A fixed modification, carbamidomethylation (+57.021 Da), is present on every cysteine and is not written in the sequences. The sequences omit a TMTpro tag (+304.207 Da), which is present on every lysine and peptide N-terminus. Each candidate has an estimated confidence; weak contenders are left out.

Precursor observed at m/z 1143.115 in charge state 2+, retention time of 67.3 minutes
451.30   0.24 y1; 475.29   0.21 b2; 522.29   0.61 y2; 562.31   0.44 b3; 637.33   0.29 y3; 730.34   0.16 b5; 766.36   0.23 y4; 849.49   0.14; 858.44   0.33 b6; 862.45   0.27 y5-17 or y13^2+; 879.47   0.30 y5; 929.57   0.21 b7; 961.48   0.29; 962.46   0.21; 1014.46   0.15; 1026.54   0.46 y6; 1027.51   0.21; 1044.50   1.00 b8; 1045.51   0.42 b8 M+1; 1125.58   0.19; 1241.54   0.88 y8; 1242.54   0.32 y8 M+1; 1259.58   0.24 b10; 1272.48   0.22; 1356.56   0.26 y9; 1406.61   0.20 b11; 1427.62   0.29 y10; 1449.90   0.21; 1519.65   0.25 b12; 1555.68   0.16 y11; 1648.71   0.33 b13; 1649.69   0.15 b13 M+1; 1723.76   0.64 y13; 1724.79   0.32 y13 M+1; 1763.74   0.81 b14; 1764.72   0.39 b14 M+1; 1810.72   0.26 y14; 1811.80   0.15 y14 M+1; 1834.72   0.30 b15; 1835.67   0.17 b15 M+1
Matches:
* GLSPAQADSQFLEN(deam)AK (99%)
PTMs: deamidation on N14
Calculated monoisotopic mass: 2284.2196 Da
Explained intensity: 87%
Organism: Homo sapiens
Neutral mass: 2284.215 Da
Order taken from the database: G1-L2, P4-A5, S9-Q10

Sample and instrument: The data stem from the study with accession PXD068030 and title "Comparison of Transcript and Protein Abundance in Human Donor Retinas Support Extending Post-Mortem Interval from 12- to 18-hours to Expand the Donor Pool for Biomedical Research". The material is from Homo sapiens. Conditions of this sample: material: retina (macular punch inferior to fovea); mixed in multiplex: post-mortem interval 12 h and 18 h, 7 donors; fraction: high pH fraction 22% acetonitrile. The peptides come from proteins digested with trypsin. Note that the data were acquired on Orbitrap Eclipse with CID fragmentation. Fragments were measured at unit resolution, so match them within 0.5 m/z.